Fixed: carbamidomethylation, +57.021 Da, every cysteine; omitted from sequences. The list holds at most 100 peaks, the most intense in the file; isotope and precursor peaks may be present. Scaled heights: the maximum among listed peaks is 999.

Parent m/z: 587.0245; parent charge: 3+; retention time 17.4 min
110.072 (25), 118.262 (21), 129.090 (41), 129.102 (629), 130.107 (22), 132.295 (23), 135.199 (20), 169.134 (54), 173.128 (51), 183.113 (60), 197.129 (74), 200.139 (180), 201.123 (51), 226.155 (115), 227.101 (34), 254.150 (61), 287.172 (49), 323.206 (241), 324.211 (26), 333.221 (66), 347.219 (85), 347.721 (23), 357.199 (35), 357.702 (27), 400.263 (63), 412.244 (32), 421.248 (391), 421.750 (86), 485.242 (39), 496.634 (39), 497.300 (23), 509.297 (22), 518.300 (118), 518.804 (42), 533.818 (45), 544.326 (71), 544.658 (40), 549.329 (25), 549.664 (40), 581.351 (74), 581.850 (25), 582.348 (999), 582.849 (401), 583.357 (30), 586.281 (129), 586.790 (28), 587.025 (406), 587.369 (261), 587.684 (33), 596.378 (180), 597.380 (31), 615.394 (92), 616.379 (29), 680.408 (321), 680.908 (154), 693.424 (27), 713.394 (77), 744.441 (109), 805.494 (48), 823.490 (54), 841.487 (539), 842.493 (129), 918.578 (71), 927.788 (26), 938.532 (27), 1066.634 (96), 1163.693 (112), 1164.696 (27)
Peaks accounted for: 615.394 is y(5) | 744.441 is y(6) +E | 841.487 is y(7) +P | 421.248 is y(7)++ | 1066.634 is y(9) +PK | 533.818 is y(9)++ | 1163.693 is y(10) +P | 582.348 is y(10)++ | 823.490 is y(15)++ | 549.329 is y(15)+++ | 201.123 is b(2) +LS | 497.300 is b(5) +AKP | 596.378 is b(6) +V | 693.424 is b(7) +P | 347.219 is b(7)++ | 918.578 is b(9) +PK | 680.408 is b(13)++ | 129.102 is y(1)-H2O | 412.244 is y(7)-H2O++ | 183.113 is b(2)-H2O | 254.150 is b(3)-H2O | 173.128 is a(2) | 581.351 is parent-NH3+++ | 587.025 is parent+++ | 169.134 is int(PV-CO) | 197.129 is int(PV) | 200.139 is int(AK) | 226.155 is int(KP) | 227.101 is int(PE) | 287.172 is int(SAK) | 323.206 is int(PPK) | 616.379 is int(PVPPKP) | 130.107 is y(1)-H2O 13C | 324.211 is int(PPK) 13C | 347.721 is b(7)++ 13C | 421.750 is y(7)++ 13C | 549.664 is y(15)+++ 13C | 582.849 is y(10)++ 13C | 597.380 is b(6) 13C | 680.908 is b(13)++ 13C | 842.493 is y(7) 13C | 1164.696 is y(10) 13C
First choice: LSAKPVPPKPESKPRK
Certainty: near certain
Chemical formula: C80H139N23O21 | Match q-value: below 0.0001 | Species: Mus musculus | Order taken from the database: A3-P5, P8-K9, S12-K13, P14-K16

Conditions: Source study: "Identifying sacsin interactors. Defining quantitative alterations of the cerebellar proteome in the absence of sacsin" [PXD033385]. Species listed for the study: Homo sapiens and Mus musculus. Sample details: strain: C57BL/6; material: cerebellum; genotype: Sacs knockout; extract: whole tissue lysate (8 M urea); method: Orbitrap Exploris 480. Protein cleavage by trypsin. Fragmentation by HCD.